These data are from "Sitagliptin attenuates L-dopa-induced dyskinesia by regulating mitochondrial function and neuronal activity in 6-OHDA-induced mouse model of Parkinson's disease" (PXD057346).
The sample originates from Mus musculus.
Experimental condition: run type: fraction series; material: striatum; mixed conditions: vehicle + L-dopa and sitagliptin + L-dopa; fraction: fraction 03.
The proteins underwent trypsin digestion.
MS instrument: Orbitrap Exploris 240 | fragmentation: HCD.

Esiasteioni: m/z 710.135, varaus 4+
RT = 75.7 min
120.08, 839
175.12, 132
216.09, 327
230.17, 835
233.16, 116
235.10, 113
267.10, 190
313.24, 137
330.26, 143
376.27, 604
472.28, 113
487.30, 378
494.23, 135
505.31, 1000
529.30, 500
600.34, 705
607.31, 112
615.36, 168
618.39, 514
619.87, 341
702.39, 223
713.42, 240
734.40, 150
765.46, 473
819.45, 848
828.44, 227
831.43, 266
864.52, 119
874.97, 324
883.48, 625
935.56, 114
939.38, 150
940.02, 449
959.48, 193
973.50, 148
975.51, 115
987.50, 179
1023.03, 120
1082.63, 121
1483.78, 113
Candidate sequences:
  TNEK[+229.1629]EQLQGLNDRFAVFIEK[+229.1629] (confidence 99%)
PTMs: a TMT 6/10/11-plex tag on K4 and a TMT 6/10/11-plex tag on K20
Molecular formula: C121[13C]8H207N31[15N]2O38
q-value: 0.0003
Labelled peaks:
120.08, 839 <immonium F>
175.12, 132 <none>
216.09, 327 <b2>
230.17, 835 <cleaved tag>
233.16, 116 <none>
235.10, 113 <none>
267.10, 190 <none>
313.24, 137 <none>
330.26, 143 <none>
376.27, 604 <y1>
472.28, 113 <none>
487.30, 378 <y2-18>
494.23, 135 <none>
505.31, 1000 <y2>
529.30, 500 <none>
600.34, 705 <none>
607.31, 112 <none>
615.36, 168 <int K[+229.1629]EQ>
618.39, 514 <y3>
619.87, 341 <y8(2+)>
702.39, 223 <b4>
713.42, 240 <none>
734.40, 150 <y10(2+)>
765.46, 473 <y4>
819.45, 848 <y12(2+)>
828.44, 227 <none>
831.43, 266 <b5>
864.52, 119 <y5>
874.97, 324 <y13-17(2+)>
883.48, 625 <y13(2+)>
935.56, 114 <y6>
939.38, 150 <none>
940.02, 449 <y14(2+)>
959.48, 193 <b6>
973.50, 148 <none>
975.51, 115 <none>
987.50, 179 <b15(2+)>
1023.03, 120 <none>
1082.63, 121 <y7>
1483.78, 113 <none>